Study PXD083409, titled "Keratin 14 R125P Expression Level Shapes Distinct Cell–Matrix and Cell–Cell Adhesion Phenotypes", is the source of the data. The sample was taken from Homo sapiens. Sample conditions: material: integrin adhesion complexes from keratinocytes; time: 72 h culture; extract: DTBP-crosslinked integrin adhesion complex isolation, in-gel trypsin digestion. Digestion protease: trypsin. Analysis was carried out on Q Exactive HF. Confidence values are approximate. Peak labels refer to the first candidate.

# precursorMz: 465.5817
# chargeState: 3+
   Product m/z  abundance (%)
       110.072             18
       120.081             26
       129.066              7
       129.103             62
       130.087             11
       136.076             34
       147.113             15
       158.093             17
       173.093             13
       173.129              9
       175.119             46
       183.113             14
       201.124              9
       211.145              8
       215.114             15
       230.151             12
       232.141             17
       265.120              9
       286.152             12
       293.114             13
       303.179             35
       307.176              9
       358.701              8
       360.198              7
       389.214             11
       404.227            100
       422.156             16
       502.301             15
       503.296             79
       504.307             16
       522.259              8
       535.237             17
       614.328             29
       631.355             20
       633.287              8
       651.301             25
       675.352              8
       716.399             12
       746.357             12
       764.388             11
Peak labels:
- 175.119: y1 +R
- 232.141: y2 +G
- 303.179: y3 +A
- 404.227: y4 +T
- 503.296: y5 +V
- 631.355: y6 +Q
- 230.151: b2 +TK
- 522.259: b4 +YE
- 651.301: b5 +E
- 764.388: b6 +L
- 158.093: y1-NH3
- 215.114: y2-NH3
- 286.152: y3-NH3
- 614.328: y6-NH3
- 307.176: y6-H2O++
- 633.287: b5-H2O
- 129.066: int(AG)
- 173.093: int(TA)
- 173.129: int(VT-CO)
- 183.113: int(VT-H2O)
- 201.124: int(VT)
- 265.120: int(YE-CO)
- 293.114: int(YE)
- 422.156: int(YEE)
- 136.076: immonium Y
Call: TKYEELQVTAGR (98%)
Calculated monoisotopic mass: 1393.7201 Da | Mass error: +2.2 ppm | Matched intensity: 70% | Bonds covered: 9 of 11 | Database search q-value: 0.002 | Cleavage: one end was not made by the enzyme | Order not fixed by the main ion series: T1-K2, Y3-E4